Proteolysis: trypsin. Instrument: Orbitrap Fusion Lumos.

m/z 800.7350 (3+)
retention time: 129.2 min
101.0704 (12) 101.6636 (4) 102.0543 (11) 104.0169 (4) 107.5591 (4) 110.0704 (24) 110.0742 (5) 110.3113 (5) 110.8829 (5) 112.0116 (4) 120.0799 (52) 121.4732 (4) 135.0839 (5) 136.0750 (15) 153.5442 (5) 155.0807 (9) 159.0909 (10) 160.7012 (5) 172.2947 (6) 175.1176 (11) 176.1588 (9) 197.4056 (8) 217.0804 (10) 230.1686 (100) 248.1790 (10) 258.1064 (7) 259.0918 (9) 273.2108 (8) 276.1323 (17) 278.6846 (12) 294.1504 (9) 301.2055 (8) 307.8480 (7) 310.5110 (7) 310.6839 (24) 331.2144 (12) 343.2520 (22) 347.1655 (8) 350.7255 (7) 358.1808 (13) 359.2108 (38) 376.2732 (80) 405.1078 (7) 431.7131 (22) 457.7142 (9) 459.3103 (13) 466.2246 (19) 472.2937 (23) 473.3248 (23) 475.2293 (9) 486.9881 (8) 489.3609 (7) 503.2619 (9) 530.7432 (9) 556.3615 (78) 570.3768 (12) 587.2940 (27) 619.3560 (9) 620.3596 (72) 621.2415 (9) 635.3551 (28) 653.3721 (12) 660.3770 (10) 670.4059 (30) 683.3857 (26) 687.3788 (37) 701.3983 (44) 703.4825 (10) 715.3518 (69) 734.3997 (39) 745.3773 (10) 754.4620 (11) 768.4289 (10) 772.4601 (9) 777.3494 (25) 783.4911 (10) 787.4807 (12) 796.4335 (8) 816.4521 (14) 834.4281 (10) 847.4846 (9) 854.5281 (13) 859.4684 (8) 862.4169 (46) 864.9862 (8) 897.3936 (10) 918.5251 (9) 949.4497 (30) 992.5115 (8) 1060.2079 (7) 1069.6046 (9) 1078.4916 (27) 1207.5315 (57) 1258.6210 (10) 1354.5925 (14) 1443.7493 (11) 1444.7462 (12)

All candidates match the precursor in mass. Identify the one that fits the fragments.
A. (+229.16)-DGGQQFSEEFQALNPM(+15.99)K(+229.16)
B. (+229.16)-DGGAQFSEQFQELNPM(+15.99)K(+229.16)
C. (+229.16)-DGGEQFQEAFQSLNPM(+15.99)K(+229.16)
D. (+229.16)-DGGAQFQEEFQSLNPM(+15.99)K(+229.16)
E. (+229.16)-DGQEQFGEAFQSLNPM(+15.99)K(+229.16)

A

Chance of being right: 99%
Fragment annotation:
mz,ion
230.1686,whole tag
376.2732,y(1)
556.3615,y(3)-64
620.3596,y(3)
715.3518,b(5)
1207.5315,b(9)
120.0799,Imm-F
862.4169,b(6)
734.3997,y(4)
670.4059,y(4)-64
949.4497,b(7)
1078.4916,b(8)
587.2940,b(4)
310.6839,y(3)^2
1354.5925,b(10)
459.3103,y(2)-64
854.5281,y(6)-64
101.0704,Imm-Q
278.6846,y(3)-64^2
102.0543,Imm-E
834.4281,a(6)
783.4911,y(5)-64
847.4846,y(5)
918.5251,y(6)